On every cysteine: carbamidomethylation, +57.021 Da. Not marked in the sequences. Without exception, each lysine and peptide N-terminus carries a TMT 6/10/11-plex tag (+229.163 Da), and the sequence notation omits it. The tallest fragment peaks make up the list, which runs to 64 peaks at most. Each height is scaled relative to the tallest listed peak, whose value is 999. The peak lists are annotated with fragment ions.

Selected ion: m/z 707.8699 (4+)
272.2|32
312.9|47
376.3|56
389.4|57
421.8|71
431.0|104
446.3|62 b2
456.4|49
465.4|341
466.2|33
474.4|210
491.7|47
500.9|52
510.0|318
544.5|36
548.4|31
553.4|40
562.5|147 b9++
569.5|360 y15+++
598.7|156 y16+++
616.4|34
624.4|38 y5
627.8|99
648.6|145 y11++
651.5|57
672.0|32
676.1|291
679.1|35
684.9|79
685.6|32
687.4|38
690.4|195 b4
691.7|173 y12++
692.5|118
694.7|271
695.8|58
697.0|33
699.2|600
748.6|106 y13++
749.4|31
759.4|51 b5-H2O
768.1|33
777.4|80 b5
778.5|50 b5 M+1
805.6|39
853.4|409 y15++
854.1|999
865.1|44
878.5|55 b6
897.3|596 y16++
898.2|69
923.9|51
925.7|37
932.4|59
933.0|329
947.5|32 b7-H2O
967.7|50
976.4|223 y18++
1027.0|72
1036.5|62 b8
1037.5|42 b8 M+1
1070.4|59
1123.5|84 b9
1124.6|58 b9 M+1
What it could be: {"ESPFSTSASPLLSGSQHFDVPPRR": 0.90}
Elemental formula: C122[13C]4H195N34[15N]O39
Calculated mass: 2827.4456 Da
Mass error: +1.7 ppm
Explained intensity: 38%
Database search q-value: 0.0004
Organism: Homo sapiens
Precursor neutral mass: 2827.450 Da

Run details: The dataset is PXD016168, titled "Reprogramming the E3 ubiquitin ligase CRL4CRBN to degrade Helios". This sample is of Homo sapiens origin. Sample conditions: run type: fraction series; strain: Jurkat; material: cells; health: T-cell acute lymphoblastic leukemia cell line; time: 4 hours; tmt channels: vehicle (DMSO) x3, ALV1 1 µM, ALV2 1 µM; fraction: 9. The proteins had been digested by trypsin. Precursors were fragmented using CID; instrument: Orbitrap Fusion Lumos. Expect fragment mass errors of up to 0.5 m/z.